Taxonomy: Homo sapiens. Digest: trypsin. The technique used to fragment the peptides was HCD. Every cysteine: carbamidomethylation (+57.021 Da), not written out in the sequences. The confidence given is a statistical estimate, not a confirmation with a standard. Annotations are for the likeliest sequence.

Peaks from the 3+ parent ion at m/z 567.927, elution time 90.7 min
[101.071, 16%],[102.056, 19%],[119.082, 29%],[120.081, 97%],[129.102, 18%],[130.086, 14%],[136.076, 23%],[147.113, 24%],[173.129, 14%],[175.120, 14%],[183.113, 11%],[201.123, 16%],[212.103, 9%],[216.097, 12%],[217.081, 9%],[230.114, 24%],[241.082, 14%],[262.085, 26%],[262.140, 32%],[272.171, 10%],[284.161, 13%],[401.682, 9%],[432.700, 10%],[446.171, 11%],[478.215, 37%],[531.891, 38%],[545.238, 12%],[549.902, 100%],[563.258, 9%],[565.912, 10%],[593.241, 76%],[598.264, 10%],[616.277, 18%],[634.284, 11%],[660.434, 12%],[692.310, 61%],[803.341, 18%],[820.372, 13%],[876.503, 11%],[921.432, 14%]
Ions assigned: 147.113 y(1); 262.140 y(2); 478.215 y(4); 593.241 y(5); 692.310 y(6); 820.372 y(7); 262.085 b(2); 634.284 b(6); 129.102 y(1)-H2O; 130.086 y(1)-NH3; 803.341 y(7)-NH3; 401.682 y(7)-H2O 2+; 446.171 b(4)-H2O; 545.238 b(5)-H2O; 616.277 b(6)-H2O; 173.129 internal TV-CO; 183.113 internal TV-H2O; 201.123 internal TV; 212.103 internal TQ-H2O; 217.081 internal SE; 230.114 internal TQ; 101.071 imm. Q; 102.056 imm. E; 120.081 imm. F
Candidate sequences:
1. TCTTVAFTQVN(deam)SEDK: 0.99
Share of listed intensity explained: 64%
Observed mass: 1700.759 Da
Order taken from the database: T1-C2, T3-A6, F7-T8, S12-E13